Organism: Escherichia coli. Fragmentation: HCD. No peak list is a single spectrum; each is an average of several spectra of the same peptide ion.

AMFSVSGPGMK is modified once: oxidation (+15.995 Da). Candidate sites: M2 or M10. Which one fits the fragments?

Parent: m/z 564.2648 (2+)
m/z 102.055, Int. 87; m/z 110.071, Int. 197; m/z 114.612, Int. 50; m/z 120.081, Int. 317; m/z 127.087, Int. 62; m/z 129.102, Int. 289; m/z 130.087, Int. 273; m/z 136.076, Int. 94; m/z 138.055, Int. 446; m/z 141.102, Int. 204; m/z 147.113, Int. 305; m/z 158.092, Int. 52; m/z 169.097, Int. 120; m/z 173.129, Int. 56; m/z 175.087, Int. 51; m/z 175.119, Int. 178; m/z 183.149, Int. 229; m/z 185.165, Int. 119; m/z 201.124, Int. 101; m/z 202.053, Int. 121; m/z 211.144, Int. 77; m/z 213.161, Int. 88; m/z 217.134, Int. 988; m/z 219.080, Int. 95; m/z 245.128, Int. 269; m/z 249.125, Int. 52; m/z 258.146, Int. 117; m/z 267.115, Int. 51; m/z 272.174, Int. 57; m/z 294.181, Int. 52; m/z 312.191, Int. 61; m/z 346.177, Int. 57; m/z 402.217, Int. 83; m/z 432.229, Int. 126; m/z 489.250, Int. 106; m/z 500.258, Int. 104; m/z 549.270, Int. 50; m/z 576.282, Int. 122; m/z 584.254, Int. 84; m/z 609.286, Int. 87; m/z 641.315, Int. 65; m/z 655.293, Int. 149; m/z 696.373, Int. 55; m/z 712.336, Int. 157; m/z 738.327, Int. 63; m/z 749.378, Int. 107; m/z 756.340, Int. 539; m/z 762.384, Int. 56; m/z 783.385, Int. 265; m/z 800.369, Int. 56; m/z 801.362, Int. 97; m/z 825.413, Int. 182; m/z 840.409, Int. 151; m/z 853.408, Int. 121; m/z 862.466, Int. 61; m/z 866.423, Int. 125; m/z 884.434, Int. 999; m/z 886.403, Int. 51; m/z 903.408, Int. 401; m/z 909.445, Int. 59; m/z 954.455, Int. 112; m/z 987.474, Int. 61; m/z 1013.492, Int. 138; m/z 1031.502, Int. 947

AM[Oxidation]FSVSGPGMK, modified at M2. The fragment evidence, y5++ at 245.128, y4 at 432.229 and y6 at 576.282, agrees with M2 but not with M10.

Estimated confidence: very high
Fragment annotation: 120.08 = imm. F, 129.10 = y1-H2O, 130.09 = y1-NH3, 147.11 = y1, 219.08 = b2, 245.13 = y5++, 432.23 = y4, 489.25 = y5, 576.28 = y6, 762.38 = y8, 909.45 = y9